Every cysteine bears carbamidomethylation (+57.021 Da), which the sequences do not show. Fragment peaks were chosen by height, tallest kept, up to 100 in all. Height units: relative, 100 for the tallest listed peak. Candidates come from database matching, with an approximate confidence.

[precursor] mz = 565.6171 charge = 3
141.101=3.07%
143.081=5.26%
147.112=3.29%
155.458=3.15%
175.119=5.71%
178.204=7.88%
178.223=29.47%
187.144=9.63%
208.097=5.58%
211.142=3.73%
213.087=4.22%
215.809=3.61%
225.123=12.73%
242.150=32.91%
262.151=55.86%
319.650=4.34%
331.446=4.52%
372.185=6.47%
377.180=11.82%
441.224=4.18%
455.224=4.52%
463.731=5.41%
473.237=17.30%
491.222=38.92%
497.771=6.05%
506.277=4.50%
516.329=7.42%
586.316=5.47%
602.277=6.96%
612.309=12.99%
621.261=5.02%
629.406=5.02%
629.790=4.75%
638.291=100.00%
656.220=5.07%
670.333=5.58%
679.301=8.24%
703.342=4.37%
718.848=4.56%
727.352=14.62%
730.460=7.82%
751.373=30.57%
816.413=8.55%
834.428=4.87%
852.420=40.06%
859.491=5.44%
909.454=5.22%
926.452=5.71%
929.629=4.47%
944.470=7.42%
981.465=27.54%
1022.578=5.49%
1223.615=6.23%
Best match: LQTEK[GG]ETLFNDSR (firm)
Molecular formula: C71H115N21O27; Intensity explained: 70%; Cleavages seen: 10 of 12; Source protein: GRIP1-associated protein 1 (GRIPAP1, Q4V328); Residues: 245-257; Species: Homo sapiens; Precursor neutral mass: 1693.829 Da
Fragment ions: [(638.29, "y5"), (262.15, "y2"), (852.42, "y7"), (491.22, "y4"), (242.15, "b2"), (751.37, "y6"), (981.47, "y8"), (473.24, "int(TEK[GG])"), (727.35, "y11^2+"), (612.31, "y9^2+"), (225.12, "b2-17"), (377.18, "y3"), (944.47, "b7"), (602.28, "int(TEK[GG]E)"), (372.19, "int(EK[GG])"), (1223.62, "y9"), (175.12, "y1"), (926.45, "b7-18"), (463.73, "b7-18^2+"), (621.26, "y5-17"), (455.22, "int(TEK[GG]-18)"), (319.65, "y5^2+")]

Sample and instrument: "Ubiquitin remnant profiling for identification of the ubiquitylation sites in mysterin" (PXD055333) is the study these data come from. Taxonomy: Homo sapiens. The sample: strain: HEK293T; material: cells; genotype: mysterin RING finger mutant (H4014N) overexpression; extract: K-ε-GG ubiquitin remnant peptide enrichment. Enzymatic digestion was performed using trypsin. Spectra were acquired by HCD fragmentation; the instrument was Orbitrap Fusion Lumos.